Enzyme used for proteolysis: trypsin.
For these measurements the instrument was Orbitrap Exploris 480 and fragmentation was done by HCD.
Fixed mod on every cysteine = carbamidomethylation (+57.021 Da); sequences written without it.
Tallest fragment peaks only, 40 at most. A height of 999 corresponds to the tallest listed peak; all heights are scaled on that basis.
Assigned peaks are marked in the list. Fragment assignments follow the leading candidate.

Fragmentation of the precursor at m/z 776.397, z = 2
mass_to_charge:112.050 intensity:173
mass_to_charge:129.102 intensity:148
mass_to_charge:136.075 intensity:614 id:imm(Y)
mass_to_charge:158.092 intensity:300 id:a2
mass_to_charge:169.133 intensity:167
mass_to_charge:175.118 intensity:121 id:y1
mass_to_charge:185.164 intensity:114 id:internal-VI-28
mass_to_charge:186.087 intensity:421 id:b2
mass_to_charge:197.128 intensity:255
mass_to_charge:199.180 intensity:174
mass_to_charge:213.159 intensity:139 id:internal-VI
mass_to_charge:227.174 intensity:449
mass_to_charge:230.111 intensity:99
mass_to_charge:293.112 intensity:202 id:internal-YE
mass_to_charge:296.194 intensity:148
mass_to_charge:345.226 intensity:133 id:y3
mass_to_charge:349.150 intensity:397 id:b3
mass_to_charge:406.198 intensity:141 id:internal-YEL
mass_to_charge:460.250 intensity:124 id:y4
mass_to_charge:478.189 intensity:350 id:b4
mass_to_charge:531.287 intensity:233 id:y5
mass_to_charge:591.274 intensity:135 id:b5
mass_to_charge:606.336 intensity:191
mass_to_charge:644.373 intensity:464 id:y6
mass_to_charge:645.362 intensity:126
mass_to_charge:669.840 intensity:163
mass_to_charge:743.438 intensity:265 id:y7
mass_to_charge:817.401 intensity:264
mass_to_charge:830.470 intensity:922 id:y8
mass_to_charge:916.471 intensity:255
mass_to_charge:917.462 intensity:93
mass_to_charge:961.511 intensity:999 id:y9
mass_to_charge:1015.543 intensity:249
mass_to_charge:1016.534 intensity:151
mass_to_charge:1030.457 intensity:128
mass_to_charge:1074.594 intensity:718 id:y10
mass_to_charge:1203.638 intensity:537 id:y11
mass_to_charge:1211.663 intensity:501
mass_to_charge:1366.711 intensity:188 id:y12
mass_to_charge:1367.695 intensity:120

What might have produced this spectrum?
NAYELMSVIADVAR
ID confidence: confident, 99%
Other candidates: n/a

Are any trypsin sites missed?
Missed cleavages: none.

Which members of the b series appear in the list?
b2, b3, b4 and b5.

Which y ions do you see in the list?
y1, y3, y4, y5, y6, y7, y8, y9, y10, y11 and y12.

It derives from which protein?
Methenyltetrahydrofolate cyclohydrolase (fchA, A0A6N2RB60, Bacteroides intestinalis), residues 124 to 137 (shared; other genes: 5).